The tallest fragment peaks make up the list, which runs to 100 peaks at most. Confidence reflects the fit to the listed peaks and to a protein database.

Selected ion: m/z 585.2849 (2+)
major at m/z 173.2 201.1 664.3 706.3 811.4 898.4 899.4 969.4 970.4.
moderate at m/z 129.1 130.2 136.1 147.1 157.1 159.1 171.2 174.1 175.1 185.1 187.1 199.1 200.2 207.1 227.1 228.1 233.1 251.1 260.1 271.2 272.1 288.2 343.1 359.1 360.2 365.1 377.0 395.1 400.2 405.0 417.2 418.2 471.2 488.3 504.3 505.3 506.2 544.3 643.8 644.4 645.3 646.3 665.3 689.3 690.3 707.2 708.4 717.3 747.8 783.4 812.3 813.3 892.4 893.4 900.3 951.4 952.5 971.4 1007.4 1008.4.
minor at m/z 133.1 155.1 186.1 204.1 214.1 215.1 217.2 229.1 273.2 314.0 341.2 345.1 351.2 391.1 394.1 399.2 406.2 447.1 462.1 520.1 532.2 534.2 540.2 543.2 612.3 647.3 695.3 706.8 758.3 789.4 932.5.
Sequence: SLASFC[Carbamidomethyl]SEIR
Probability correct: 0.99
Competing matches: nothing close
Modifications: carbamidomethylation on C6
Molecular formula: C49H80N14O17S
Precursor error: +0.5 ppm
Explained intensity: 55%
Backbone bonds with an ion: 8 of 9
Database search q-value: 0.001
From protein: Chromophore lyase CpcS/CpeS 1 (cpcS1, Q10ZK3)
Residues: 161-170
Specificity: one end was not made by the enzyme
Residues the ladder does not order: S1-L2
Fragment ions: 157.1: y1-H2O, 173.2: a2, 175.1: y1, 201.1: b2, 271.2: y2-NH3, 272.1: b3, 288.2: y2, 341.2: b4-H2O, 359.1: b4, 399.2: y3-H2O, 400.2: y3-NH3, 417.2: y3, 418.2: y3 iso1, 488.3: b5-H2O, 504.3: y4, 505.3: y4 iso1, 664.3: y5, 665.3: y5 iso1, 811.4: y6, 812.3: y6 iso1, 898.4: y7, 899.4: y7 iso1, 951.4: y8-H2O, 969.4: y8, 970.4: y8 iso1

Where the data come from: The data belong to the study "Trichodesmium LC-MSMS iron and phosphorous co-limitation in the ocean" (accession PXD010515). organism=Trichodesmium erythraeum IMS101. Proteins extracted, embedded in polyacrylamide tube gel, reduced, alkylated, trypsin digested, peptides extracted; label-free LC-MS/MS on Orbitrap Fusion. Conditions of this sample: strain: IMS101. Digestion protease: trypsin. Run on Orbitrap Fusion. Expect fragment mass errors of up to 0.5 m/z.